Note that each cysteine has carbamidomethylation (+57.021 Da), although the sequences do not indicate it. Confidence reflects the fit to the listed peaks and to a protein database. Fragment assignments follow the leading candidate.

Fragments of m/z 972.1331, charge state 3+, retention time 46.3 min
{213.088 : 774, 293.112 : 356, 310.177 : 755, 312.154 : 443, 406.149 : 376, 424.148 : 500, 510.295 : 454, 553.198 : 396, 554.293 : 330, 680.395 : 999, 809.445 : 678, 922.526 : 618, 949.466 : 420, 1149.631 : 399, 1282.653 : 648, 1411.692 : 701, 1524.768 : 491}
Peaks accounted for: y2 +YK (310.177), y4 +TV (510.295), y6 +GL (680.395), y7 +E (809.445), y8 +L (922.526), y11 +DNM (1282.653), y12 +E (1411.692), y13 +I (1524.768), b2 +EY (293.112), b3 +M (424.148), b4 +E (553.198), b3-18 (406.149), internal-PD (213.088), internal-PDV (312.154)
Proposed sequence: EYMEVEALNPDVIEDNMLEGLTVYK
Estimated probability: 90%
Mods: none
Mass error: +3.8 ppm
Matched intensity: 88%
Bonds covered: 11 of 24
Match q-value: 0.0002
Order not fixed by the main ion series: E1-Y2, V5-V12, D15-M17, G20-L21, T22-V23, Y24-K25

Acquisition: The proteins were cleaved with trypsin. Fragmented using HCD.